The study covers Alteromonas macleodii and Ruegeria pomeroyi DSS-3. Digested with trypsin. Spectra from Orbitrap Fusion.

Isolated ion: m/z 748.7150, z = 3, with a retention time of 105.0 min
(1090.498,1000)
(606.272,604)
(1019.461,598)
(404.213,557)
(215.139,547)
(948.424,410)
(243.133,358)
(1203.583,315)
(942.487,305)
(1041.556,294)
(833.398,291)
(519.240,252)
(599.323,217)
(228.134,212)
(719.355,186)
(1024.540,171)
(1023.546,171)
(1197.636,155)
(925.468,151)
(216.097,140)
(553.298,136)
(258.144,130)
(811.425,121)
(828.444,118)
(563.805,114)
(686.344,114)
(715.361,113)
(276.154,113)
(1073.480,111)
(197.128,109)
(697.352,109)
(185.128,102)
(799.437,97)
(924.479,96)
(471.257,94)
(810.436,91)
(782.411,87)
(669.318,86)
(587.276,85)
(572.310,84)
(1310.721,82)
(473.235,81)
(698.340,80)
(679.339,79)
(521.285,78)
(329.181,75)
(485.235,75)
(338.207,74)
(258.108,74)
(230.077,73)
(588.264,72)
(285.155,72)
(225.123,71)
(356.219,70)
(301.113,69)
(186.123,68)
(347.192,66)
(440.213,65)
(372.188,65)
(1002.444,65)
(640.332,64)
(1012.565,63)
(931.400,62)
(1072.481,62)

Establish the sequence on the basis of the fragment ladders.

For the precursor at m/z 748.7150 in charge state 3+, the neutral mass is 2243.123 Da.

Start at 19.018 (water plus a proton) and follow the y series from the C-terminus:
y2 276.154: +257.136 = a mass that would fit A + W, or E + K, or R + T
y3 347.192: +71.038 = A
y4 404.213: +57.021 = G
y5 519.240: +115.027 = D
y6 606.272: +87.032 = S
y7 719.355: +113.083 = L/I
y8 833.398: +114.043 = N
y9 948.424: +115.026 = D
y10 1019.461: +71.037 = A
y11 1090.498: +71.037 = A
y12 1203.583: +113.085 = L/I
The last y ion falls 1040.55 short of MH+, which corresponds to unidentified residues

In the b series, reading runs from the N-terminus and begins at a proton (1.007):
b2 243.133: +242.126 = a mass that would fit E + L/I, or K + N
b3 356.219: +113.086 = L/I
b 715.361: +359.142 = unidentified residues
b 828.444: +113.083 = L/I
b 942.487: +114.043 = N
b 1041.556: +99.069 = V

From these steps alone: (242.126 Da)L(359.142 Da)LNVLAADNLSDGA(257.136 Da). Mass does not tell L from I, so L stands for either.

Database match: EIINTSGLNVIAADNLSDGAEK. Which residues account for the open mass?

242.126: EI, 242.127 by calculation
359.142: NTSG, 359.144 by calculation
257.136: EK, 257.138 by calculation
The whole peptide comes to 2243.128 Da, against 2243.123 measured.

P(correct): 99%
Fragment assignments: y2 at 276.15, y3 at 347.19, y4 at 404.21, y5 at 519.24, y6 at 606.27, y7 at 719.36, y8 at 833.40, y9 at 948.42, y10 at 1019.46, y11 at 1090.50, y12 at 1203.58, b2 at 243.13, b3 at 356.22, b7 at 715.36, b8 at 828.44, b9 at 942.49, b10 at 1041.56, y2-H2O at 258.14, y3-H2O at 329.18, y6-H2O at 588.26, y9-NH3 at 931.40, y10-NH3 at 1002.44, y11-H2O at 1072.48, y11-NH3 at 1073.48, b2-H2O at 225.12, b3-H2O at 338.21, b5-H2O at 553.30, b6-H2O at 640.33, b7-H2O at 697.35, b7-NH3 at 698.34, b8-H2O at 810.44, b8-NH3 at 811.43, b9-H2O at 924.48, b9-NH3 at 925.47, b10-H2O at 1023.55, a2 at 215.14, int IA at 185.13, int NT at 216.10, int IN at 228.13, int DN at 230.08, int AAD at 258.11, int GLN at 285.16, int ADN at 301.11, int SGLN at 372.19